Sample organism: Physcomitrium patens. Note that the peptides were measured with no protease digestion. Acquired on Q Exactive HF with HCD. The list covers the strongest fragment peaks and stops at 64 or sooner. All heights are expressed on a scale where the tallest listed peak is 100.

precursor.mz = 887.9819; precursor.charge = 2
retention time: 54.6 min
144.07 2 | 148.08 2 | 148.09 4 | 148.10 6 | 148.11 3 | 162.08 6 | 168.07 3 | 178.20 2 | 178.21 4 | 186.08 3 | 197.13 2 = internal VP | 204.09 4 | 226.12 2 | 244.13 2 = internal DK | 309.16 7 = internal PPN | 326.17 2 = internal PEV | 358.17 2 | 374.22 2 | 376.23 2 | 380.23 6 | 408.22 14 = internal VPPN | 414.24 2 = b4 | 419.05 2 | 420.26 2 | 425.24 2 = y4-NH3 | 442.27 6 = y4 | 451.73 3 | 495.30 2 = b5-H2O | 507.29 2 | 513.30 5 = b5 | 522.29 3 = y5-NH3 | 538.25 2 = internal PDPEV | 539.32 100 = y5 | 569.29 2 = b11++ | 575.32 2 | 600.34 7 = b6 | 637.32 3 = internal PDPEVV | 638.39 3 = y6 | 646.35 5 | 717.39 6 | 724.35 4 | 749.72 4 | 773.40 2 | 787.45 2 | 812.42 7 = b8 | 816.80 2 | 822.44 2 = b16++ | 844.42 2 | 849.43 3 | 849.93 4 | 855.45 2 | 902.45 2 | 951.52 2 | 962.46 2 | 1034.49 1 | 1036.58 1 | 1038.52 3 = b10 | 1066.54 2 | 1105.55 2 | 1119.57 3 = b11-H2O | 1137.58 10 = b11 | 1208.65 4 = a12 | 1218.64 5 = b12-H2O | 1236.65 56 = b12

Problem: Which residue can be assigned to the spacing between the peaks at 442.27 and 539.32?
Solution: The residue mass of proline (P) is 97.05, which matches the gap of 97.05.

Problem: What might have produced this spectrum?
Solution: VADKVSPDPEVVPPNVL, almost certain, 99%

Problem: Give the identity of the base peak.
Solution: What appears at m/z 539.32 is y5, namely the last 5 residues (PPNVL), charge 1+.

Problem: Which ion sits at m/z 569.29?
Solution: Peak at m/z 569.29, assigned b11++: the first 11 residues (VADKVSPDPEV), charge 2+.